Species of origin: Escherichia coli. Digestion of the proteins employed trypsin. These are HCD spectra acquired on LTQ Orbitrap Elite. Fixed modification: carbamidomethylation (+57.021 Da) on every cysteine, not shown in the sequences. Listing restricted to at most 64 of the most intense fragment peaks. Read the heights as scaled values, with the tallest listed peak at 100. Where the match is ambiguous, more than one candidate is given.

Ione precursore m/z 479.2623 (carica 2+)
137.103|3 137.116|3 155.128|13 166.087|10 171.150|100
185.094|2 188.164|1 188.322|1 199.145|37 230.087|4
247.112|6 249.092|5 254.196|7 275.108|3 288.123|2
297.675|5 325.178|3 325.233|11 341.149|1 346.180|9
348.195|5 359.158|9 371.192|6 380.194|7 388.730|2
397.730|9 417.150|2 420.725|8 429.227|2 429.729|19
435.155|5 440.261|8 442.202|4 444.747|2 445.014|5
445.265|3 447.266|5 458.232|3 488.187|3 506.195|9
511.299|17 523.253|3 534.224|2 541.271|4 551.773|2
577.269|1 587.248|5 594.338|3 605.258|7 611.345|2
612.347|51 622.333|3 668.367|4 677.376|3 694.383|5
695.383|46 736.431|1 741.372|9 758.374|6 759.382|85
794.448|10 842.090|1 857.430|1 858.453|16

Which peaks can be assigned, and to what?
y1 +K(+8) at 155.128, y2 +V at 254.196, y3 +A at 325.233, y4 +D at 440.261, y5 +A at 511.299, y6 +T at 612.347, y7 +M(ox) at 759.382, y7^2+ at 380.194, y8 +V at 858.453, y8^2+ at 429.729, b2 +VV at 199.145, b3 +M(ox) at 346.180, y1-H2O at 137.116, y6-H2O at 594.338, y6-H2O^2+ at 297.675, y7-CH4SO at 695.383, y7-H2O at 741.372, y7-CH4SO^2+ at 348.195, y7-H2O^2+ at 371.192, y8-CH4SO at 794.448, y8-CH4SO^2+ at 397.730, y8-H2O^2+ at 420.725, a2 at 171.150, precursor-CH4SO^2+ at 447.266, VM(ox) internal at 247.112, M(ox)T internal at 249.092, TAD internal at 288.123, TADA internal at 359.158, M(ox)TAD internal at 435.155

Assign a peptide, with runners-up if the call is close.
VVM(ox)TADAVK(+8) [high]

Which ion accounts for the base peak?
The peak at m/z 171.150 is a2: the first 2 residues (VV), charge 1+, minus CO.

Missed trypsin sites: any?
None.

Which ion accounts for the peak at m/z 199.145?
m/z 199.145: b2, the first 2 residues (VV), charge 1+.

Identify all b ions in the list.
b2 and b3.